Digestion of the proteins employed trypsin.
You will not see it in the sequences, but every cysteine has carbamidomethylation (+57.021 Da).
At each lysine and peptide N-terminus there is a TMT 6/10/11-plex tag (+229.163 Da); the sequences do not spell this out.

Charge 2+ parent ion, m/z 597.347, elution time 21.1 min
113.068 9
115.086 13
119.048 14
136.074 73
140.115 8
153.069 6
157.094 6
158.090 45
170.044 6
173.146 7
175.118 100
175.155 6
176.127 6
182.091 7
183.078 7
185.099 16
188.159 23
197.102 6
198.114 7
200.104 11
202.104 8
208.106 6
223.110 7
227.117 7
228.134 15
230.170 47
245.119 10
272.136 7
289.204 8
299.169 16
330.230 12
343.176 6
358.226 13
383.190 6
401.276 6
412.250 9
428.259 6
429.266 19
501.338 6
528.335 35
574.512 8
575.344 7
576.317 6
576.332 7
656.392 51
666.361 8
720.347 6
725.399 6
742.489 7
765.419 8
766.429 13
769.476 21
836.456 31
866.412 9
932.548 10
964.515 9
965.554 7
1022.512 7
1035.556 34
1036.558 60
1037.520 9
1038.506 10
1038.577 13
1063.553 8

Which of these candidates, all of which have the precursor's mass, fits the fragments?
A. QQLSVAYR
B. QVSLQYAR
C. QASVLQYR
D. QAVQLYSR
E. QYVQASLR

Which one? D, QAVQLYSR. Ion matches (b and y): 3 for A, 3 for B, 5 for C, 10 for D and 3 for E.

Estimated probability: 99%
Assignments: {"imm(Y)": 136.074, "y1-NH3": 158.090, "y1": 175.118, "int(VQ)": 228.134, "intact tag": 230.170, "int(AVQ)": 299.169, "a1": 330.230, "b1": 358.226, "a2": 401.276, "b2": 429.266, "b3": 528.335, "b4": 656.392, "y5": 666.361, "y6": 765.419, "b5": 769.476, "y7": 836.456, "b6": 932.548}